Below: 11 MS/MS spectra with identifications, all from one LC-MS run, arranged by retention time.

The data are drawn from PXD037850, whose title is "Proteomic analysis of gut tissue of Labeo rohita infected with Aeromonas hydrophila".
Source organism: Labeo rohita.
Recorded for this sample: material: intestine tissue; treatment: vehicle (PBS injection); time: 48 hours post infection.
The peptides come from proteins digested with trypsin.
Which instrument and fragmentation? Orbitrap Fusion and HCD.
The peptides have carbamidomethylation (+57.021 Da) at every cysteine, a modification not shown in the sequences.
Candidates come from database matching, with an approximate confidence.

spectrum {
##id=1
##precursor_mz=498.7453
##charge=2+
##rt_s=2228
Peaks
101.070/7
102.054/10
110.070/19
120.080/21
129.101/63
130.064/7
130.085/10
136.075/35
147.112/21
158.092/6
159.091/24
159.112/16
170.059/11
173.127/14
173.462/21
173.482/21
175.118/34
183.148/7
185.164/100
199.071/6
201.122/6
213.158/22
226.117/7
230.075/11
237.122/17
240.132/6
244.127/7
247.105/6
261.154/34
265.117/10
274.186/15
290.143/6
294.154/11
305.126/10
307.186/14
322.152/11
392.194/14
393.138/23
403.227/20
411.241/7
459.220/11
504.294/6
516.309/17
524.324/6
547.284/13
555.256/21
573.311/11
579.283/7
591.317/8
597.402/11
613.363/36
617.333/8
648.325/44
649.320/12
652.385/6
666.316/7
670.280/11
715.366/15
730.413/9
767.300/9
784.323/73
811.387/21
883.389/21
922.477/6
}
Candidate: LVNDYMNK
How sure: firm, 99%
Calculated monoisotopic mass: 995.4746 Da | Precursor error: +1.4 ppm | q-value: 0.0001
Peak annotations: 129.101 = y1-H2O | 130.085 = y1-NH3 | 136.075 = imm(Y) | 147.112 = y1 | 185.164 = a2 | 213.158 = b2 | 244.127 = y2-NH3 | 261.154 = y2 | 392.194 = y3 | 393.138 = int. NDY | 555.256 = y4 | 670.280 = y5 | 767.300 = y6-NH3 | 784.323 = y6 | 883.389 = y7

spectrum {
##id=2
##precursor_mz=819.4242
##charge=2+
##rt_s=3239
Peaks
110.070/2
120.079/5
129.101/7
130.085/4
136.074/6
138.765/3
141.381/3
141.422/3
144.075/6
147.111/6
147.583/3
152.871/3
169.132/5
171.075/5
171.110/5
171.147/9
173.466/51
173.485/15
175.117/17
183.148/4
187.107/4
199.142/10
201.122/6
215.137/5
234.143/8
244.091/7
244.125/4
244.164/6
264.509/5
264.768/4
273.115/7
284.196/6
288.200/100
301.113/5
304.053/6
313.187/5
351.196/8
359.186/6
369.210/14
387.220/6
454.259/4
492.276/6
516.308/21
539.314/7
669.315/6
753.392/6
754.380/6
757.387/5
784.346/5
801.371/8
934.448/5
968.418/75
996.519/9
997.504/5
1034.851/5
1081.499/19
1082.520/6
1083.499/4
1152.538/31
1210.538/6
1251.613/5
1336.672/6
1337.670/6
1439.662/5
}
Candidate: VVSTVALPSDTGYNSK
How sure: firm, 99%
Calculated monoisotopic mass: 1636.8308 Da | Precursor error: +1.8 ppm | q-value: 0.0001
Peak annotations: 129.101 = y1-H2O | 130.085 = y1-NH3 | 136.074 = imm(Y) | 147.111 = y1 | 171.147 = a2 | 199.142 = b2 | 234.143 = y2 | 284.196 = int. VAL | 359.186 = int. STVA | 369.210 = b4-H2O | 387.220 = b4 | 539.314 = b6-H2O | 669.315 = y6 | 784.346 = y7 | 968.418 = y9 | 1081.499 = y10 | 1152.538 = y11 | 1251.613 = y12 | 1439.662 = y14

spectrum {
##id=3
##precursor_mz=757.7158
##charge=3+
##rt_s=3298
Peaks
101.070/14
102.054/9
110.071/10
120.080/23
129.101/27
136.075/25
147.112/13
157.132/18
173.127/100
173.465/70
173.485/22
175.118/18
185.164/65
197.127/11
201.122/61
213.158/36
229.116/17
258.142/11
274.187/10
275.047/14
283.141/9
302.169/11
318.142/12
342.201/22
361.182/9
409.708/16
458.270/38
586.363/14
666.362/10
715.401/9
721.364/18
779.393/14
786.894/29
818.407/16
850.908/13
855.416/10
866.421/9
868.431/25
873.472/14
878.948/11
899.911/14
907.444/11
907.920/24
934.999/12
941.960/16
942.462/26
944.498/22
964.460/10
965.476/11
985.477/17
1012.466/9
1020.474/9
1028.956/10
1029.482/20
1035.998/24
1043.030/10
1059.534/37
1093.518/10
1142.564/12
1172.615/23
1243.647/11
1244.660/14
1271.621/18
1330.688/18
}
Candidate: TVTSFYNQSAIDASAEKPSVR
How sure: firm, 99%
Calculated monoisotopic mass: 2270.1179 Da | Precursor error: +3.4 ppm | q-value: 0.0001
Peak annotations: 101.070 = imm(Q) | 102.054 = imm(E) | 120.080 = imm(F) | 136.075 = imm(Y) | 173.127 = a2 | 175.118 = y1 | 201.122 = b2 | 229.116 = int. ID | 258.142 = int. EK | 274.187 = y2 | 302.169 = b3 | 458.270 = y4 | 586.363 = y5 | 715.401 = y6 | 721.364 = y14-NH3^2 | 786.894 = y15^2 | 868.431 = y16^2 | 873.472 = y8 | 941.960 = y17^2 | 942.462 = y17^2 iso1 | 944.498 = y9 | 985.477 = y18^2 | 1035.998 = y19^2 | 1059.534 = y10 | 1172.615 = y11 | 1243.647 = y12 | 1244.660 = y12 iso1 | 1330.688 = y13

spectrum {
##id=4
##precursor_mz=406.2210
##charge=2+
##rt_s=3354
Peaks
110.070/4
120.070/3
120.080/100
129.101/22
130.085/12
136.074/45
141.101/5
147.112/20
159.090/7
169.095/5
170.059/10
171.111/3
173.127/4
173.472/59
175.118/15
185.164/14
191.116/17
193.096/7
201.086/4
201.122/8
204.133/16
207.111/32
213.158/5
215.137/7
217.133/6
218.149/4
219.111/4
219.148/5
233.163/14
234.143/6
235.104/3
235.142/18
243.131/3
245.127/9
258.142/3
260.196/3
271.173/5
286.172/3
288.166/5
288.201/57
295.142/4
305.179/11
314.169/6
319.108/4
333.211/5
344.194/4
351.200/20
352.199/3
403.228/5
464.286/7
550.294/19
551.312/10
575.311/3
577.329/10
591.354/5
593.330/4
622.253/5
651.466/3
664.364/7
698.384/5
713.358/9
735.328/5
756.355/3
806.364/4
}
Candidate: FAEIFGK
How sure: firm, 99%
Calculated monoisotopic mass: 810.4276 Da | Precursor error: -0.2 ppm | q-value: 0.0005
Peak annotations: 120.080 = imm(F) | 129.101 = y1-H2O | 130.085 = y1-NH3 | 147.112 = y1 | 191.116 = a2 | 204.133 = y2 | 219.111 = b2 | 314.169 = int. AEI | 351.200 = y3 | 464.286 = y4 | 575.311 = y5-H2O | 593.330 = y5 | 664.364 = y6

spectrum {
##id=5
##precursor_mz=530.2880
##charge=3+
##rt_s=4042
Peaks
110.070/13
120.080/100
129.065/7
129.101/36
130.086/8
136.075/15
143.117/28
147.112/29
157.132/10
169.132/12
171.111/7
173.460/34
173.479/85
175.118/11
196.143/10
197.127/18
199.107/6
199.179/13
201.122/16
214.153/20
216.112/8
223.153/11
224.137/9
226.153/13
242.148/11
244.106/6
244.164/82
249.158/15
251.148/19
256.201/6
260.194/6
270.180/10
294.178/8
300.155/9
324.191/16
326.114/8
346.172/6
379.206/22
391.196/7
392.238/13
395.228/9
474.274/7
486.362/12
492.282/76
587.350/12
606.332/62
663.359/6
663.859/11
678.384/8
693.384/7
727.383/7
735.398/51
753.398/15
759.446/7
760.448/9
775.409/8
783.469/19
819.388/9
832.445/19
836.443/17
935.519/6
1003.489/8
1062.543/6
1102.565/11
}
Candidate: HLAGINFTGSVPTFK
How sure: firm, 99%
Calculated monoisotopic mass: 1587.8409 Da | Precursor error: +0.8 ppm | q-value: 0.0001
Peak annotations: 110.070 = imm(H) | 120.080 = imm(F) | 129.101 = y1-H2O | 130.086 = y1-NH3 | 147.112 = y1 | 223.153 = a2 | 242.148 = int. LAG | 251.148 = b2 | 294.178 = y2 | 346.172 = int. PTF | 379.206 = b4 | 395.228 = y3 | 474.274 = b5-H2O | 492.282 = y4 | 606.332 = b6 | 735.398 = y7 | 753.398 = b7 | 836.443 = y8

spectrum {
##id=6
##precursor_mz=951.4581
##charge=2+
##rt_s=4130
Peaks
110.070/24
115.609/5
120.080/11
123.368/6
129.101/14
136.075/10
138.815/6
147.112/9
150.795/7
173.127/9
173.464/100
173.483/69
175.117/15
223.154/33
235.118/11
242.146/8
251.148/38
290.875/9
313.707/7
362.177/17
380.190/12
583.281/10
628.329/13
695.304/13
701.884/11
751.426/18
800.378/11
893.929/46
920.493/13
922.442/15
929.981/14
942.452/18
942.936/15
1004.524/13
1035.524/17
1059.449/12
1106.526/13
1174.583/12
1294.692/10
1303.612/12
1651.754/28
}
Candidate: HLEWETALTNTTGCLR
How sure: good, 90%
Calculated monoisotopic mass: 1900.9101 Da | Precursor error: -4.5 ppm | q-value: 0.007
Peak annotations: 110.070 = imm(H) | 175.117 = y1 | 223.154 = a2 | 251.148 = b2 | 362.177 = b3-H2O | 380.190 = b3 | 695.304 = b5 | 922.442 = y8 | 942.452 = parent-H2O^2 | 942.936 = parent-NH3^2 | 1035.524 = y9 | 1651.754 = y14

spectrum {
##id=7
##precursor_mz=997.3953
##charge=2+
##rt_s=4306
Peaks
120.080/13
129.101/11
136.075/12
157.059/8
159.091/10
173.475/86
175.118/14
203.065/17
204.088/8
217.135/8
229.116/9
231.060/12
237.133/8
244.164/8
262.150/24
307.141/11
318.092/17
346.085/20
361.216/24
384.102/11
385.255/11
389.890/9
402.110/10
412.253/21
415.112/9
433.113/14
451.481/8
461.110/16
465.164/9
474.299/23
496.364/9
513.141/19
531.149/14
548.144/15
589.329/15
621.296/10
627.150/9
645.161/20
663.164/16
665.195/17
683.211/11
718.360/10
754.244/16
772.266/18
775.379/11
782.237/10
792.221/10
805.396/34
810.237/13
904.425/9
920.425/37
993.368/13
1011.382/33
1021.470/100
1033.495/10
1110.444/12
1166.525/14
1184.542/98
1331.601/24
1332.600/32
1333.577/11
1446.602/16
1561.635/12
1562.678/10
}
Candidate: SDDDDDFYTDSEDIVSR
How sure: firm, 99%
Calculated monoisotopic mass: 1992.7709 Da | Precursor error: +2.6 ppm | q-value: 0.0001
Peak annotations: 120.080 = imm(F) | 136.075 = imm(Y) | 175.118 = y1 | 203.065 = b2 | 229.116 = int. DI | 231.060 = int. DD | 262.150 = y2 | 318.092 = b3 | 346.085 = int. DDD | 361.216 = y3 | 415.112 = b4-H2O | 433.113 = b4 | 461.110 = int. DDDD | 474.299 = y4 | 548.144 = b5 | 589.329 = y5 | 645.161 = b6-H2O | 663.164 = b6 | 718.360 = y6 | 782.237 = a7 | 792.221 = b7-H2O | 805.396 = y7 | 810.237 = b7 | 920.425 = y8 | 1021.470 = y9 | 1166.525 = y10-H2O | 1184.542 = y10 | 1331.601 = y11 | 1332.600 = y11 iso1 | 1446.602 = y12 | 1561.635 = y13

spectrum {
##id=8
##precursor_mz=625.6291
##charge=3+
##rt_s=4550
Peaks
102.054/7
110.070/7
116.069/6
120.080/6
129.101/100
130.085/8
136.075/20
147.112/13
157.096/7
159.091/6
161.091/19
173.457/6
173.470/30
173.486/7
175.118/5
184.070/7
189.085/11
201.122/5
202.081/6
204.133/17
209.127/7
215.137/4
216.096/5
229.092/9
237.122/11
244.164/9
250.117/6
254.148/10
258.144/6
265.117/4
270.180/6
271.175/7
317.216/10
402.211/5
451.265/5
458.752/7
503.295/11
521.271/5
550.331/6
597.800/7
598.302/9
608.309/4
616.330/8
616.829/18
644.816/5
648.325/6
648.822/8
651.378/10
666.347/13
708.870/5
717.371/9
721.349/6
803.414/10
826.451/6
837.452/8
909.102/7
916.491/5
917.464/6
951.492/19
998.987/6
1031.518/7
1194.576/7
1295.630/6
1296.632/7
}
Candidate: TSNNYTYDIHYWLGK
How sure: firm, 99%
Calculated monoisotopic mass: 1873.8635 Da | Precursor error: +1.0 ppm | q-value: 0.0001
Peak annotations: 110.070 = imm(H) | 129.101 = y1-H2O | 130.085 = y1-NH3 | 136.075 = imm(Y) | 147.112 = y1 | 159.091 = imm(W) | 161.091 = a2 | 189.085 = b2 | 204.133 = y2 | 317.216 = y3 | 402.211 = y6^2 | 458.752 = y7^2 | 503.295 = y4 | 597.800 = y9^2 | 598.302 = y9^2 iso1 | 648.325 = y10^2 | 648.822 = y10^2 iso1 | 803.414 = y6 | 916.491 = y7 | 1031.518 = y8 | 1194.576 = y9 | 1295.630 = y10 | 1296.632 = y10 iso1

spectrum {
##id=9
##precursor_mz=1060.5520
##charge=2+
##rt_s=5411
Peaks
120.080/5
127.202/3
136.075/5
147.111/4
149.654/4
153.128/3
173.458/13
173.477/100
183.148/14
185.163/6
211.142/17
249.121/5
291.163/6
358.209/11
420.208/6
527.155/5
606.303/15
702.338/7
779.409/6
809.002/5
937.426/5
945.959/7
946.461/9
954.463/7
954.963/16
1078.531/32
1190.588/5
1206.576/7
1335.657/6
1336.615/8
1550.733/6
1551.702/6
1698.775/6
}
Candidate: VLPLFTNEQPFEVSVEGSK
How sure: good, 90%
Calculated monoisotopic mass: 2119.0837 Da | Precursor error: +2.7 ppm | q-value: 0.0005
Peak annotations: 120.080 = imm(F) | 147.111 = y1 | 185.163 = a2 | 291.163 = y3 | 358.209 = int. PLF | 420.208 = y4 | 606.303 = y6 | 702.338 = int. PLFTNE | 945.959 = y17-NH3^2 | 946.461 = y17-NH3^2 iso1 | 954.463 = y17^2 | 1078.531 = y10

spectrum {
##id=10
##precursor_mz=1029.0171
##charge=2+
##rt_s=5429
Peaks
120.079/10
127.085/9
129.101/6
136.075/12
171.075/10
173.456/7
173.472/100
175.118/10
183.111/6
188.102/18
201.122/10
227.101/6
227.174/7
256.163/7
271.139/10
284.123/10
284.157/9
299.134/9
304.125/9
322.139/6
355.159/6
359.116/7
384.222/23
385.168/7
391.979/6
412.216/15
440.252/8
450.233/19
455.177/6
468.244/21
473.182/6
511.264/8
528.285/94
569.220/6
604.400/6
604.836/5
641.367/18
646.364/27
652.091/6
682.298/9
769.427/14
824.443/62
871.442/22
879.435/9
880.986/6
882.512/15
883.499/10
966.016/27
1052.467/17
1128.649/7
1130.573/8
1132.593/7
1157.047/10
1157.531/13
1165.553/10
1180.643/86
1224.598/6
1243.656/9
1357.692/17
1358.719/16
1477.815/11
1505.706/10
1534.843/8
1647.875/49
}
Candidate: EVEDNLNDVFLQIPGAQR
How sure: good, 90%
Calculated monoisotopic mass: 2056.0225 Da | Precursor error: -1.4 ppm | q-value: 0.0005
Peak annotations: 120.079 = imm(F) | 175.118 = y1 | 201.122 = a2 | 359.116 = int. EDN | 455.177 = b4-H2O | 473.182 = b4 | 511.264 = y5-NH3 | 528.285 = y5 | 569.220 = b5-H2O | 641.367 = y6 | 682.298 = b6-H2O | 769.427 = y7 | 882.512 = y8 | 1128.649 = y10 | 1243.656 = y11 | 1357.692 = y12

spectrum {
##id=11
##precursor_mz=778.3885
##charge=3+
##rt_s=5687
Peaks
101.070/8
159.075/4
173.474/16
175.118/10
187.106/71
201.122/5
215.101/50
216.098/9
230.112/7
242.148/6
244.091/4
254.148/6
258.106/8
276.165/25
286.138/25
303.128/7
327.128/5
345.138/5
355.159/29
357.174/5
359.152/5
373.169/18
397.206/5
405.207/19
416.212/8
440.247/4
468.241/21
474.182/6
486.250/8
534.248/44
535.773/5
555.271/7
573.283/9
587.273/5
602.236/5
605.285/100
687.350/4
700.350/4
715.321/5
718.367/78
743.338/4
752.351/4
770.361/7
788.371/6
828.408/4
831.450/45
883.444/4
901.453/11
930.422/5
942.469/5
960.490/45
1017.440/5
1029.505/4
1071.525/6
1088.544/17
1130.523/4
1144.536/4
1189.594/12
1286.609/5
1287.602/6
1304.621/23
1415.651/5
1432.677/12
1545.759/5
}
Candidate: DVASLSSQLQDTQELLAEETR
How sure: firm, 99%
Calculated monoisotopic mass: 2332.1394 Da | Precursor error: +1.8 ppm | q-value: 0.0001
Peak annotations: 101.070 = imm(Q) | 159.075 = int. AS | 175.118 = y1 | 187.106 = a2 | 201.122 = int. SL | 215.101 = b2 | 216.098 = int. SQ | 230.112 = int. TQ | 242.148 = int. QL | 244.091 = int. QD | 258.106 = int. QE | 276.165 = y2 | 286.138 = b3 | 303.128 = int. SSQ | 327.128 = int. QDT-H2O | 345.138 = int. QDT | 355.159 = b4-H2O | 357.174 = int. LQD | 359.152 = int. TQE | 373.169 = b4 | 405.207 = y3 | 416.212 = int. LSSQ | 468.241 = b5-H2O | 474.182 = int. DTQE | 486.250 = b5 | 534.248 = y4 | 535.773 = y9-H2O^2 | 555.271 = b6-H2O | 573.283 = b6 | 587.273 = y5-H2O | 605.285 = y5 | 700.350 = y6-H2O | 718.367 = y6 | 770.361 = b8-H2O | 788.371 = b8 | 828.408 = y14-H2O^2 | 831.450 = y7 | 883.444 = b9-H2O | 901.453 = b9 | 960.490 = y8 | 1029.505 = b10 | 1071.525 = y9-NH3 | 1088.544 = y9 | 1144.536 = b11 | 1189.594 = y10 | 1286.609 = y11-H2O | 1287.602 = y11-NH3 | 1304.621 = y11 | 1415.651 = y12-NH3 | 1432.677 = y12 | 1545.759 = y13